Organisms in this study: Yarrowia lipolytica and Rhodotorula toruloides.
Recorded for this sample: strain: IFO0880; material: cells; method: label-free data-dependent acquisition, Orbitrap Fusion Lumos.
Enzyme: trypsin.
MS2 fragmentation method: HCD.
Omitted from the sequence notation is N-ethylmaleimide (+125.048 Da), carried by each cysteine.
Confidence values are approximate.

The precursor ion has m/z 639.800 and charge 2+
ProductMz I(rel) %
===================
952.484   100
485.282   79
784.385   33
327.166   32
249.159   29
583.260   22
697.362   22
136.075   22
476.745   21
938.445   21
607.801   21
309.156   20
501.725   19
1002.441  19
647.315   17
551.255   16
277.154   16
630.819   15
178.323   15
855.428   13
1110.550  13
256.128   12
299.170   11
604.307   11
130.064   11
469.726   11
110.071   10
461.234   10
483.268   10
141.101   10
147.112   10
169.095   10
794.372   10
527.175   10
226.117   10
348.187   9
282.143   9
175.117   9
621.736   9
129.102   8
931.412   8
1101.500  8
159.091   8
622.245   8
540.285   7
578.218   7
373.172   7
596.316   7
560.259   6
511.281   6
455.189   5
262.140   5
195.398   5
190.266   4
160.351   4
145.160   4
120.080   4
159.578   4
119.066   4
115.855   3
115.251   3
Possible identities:
1. IYAM(+15.99)HWAQDK	99%
PTMs: oxidation on M4; Calculated mass: 1277.5863 Da; Matched intensity: 37%; Backbone bonds with an ion: 8 of 9; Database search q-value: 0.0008; Order taken from the database: A7-Q8
Explained peaks:
imm. H: 110.071
y1-H2O: 129.102
imm. Y: 136.075
y1: 147.112
imm. W: 159.091
a2: 249.159
y2: 262.140
b2: 277.154
b3: 348.187
y3-NH3: 373.172
y4: 461.234
y8-CH4SO++: 469.726
y8++: 501.725
y9-CH4SO++: 551.255
y9++: 583.260
prec-CH4SO++: 607.801
y5: 647.315
y6: 784.385
y7: 931.412
y8-CH4SO: 938.445
y8: 1002.441
Another precursor seems to contribute: APGTPASPDPNVR [z=2] - b2 169.095, y1 175.117, b3 226.117, b4 327.166, y4 485.282, y6 697.362, y8 855.428, y9 952.484, y11 1110.550